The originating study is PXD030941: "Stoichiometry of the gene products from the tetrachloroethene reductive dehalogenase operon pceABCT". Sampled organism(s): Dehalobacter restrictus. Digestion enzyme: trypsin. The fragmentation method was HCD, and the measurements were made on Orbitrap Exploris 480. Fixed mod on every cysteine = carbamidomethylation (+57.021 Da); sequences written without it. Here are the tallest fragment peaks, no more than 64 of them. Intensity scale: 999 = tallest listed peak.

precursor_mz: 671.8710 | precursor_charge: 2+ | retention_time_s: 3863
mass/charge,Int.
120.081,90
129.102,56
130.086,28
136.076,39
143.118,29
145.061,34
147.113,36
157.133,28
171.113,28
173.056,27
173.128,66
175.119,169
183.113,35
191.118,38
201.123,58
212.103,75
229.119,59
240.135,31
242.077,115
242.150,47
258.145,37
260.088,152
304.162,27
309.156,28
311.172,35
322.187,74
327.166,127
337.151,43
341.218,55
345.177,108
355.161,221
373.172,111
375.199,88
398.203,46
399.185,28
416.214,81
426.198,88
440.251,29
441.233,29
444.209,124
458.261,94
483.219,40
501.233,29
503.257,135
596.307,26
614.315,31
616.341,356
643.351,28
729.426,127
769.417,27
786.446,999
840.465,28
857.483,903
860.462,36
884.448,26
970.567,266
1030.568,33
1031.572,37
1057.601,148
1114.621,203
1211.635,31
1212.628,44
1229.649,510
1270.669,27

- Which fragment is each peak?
  175.119 is y1+, 304.162 is y2+, 375.199 is y3+, 503.257 is y4+, 616.341 is y5+, 729.426 is y6+, 786.446 is y7+, 857.483 is y8+, 970.567 is y9+, 1057.601 is y10+, 1114.621 is y11+, 1229.649 is y12+, 229.119 is b2+, 373.172 is b4+, 614.315 is b7+, 769.417 is y7-NH3+, 840.465 is y8-NH3+, 1211.635 is y12-H2O+, 1212.628 is y12-NH3+, 355.161 is b4-H2O+, 596.307 is b7-H2O+, 201.123 is a2+, 258.145 is a3+, 345.177 is a4+, 143.118 is int. GI-CO, 145.061 is int. GS, 171.113 is int. GI, 173.056 is int. N[+0.9840]G, 242.077 is int. N[+0.9840]GS-H2O, 242.150 is int. LQ, 260.088 is int. N[+0.9840]GS

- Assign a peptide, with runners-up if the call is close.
  1) IN[+0.9840]GSLAGILQAER [99%]

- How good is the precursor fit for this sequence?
  Computed m/z 671.8699, giving +1.7 ppm error.

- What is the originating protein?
  Probable nicotinate-nucleotide pyrophosphorylase [carboxylating] (nadC, A0A857DFC3), residues 85 to 97.

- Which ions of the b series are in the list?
  b2, b4 and b7.

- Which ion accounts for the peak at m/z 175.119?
  The ion observed at m/z 175.119 is y1+. It represents the last residue (R), charge 1+.